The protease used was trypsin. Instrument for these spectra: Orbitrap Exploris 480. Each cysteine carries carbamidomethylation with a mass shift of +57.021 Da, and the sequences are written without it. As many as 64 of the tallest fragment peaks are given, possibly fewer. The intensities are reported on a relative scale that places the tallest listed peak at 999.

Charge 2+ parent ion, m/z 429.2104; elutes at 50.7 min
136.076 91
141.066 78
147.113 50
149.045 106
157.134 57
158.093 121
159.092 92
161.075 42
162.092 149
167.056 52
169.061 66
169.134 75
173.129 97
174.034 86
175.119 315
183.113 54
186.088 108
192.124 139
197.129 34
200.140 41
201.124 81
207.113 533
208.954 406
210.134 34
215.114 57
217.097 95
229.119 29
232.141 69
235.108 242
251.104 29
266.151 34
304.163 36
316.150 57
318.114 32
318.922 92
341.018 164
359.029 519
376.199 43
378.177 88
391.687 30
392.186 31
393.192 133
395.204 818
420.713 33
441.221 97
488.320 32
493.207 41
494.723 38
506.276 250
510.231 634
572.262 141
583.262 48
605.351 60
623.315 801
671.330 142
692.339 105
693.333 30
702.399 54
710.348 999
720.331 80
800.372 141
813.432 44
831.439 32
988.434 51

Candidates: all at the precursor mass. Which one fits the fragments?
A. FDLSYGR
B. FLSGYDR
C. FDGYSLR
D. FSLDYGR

D, sequence FSLDYGR.

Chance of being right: 0.99
Matched peaks: 136.076 -> Y immonium; 158.093 -> y1-NH3; 173.129 -> internal-SL-CO; 175.119 -> y1; 183.113 -> internal-SL-H2O; 201.124 -> internal-SL; 207.113 -> a2; 215.114 -> y2-NH3; 217.097 -> b2-H2O; 229.119 -> internal-LD; 232.141 -> y2; 235.108 -> b2; 316.150 -> internal-SLD; 378.177 -> y3-NH3; 395.204 -> y3; 493.207 -> y4-NH3; 510.231 -> y4; 623.315 -> y5; 692.339 -> y6-H2O; 710.348 -> y6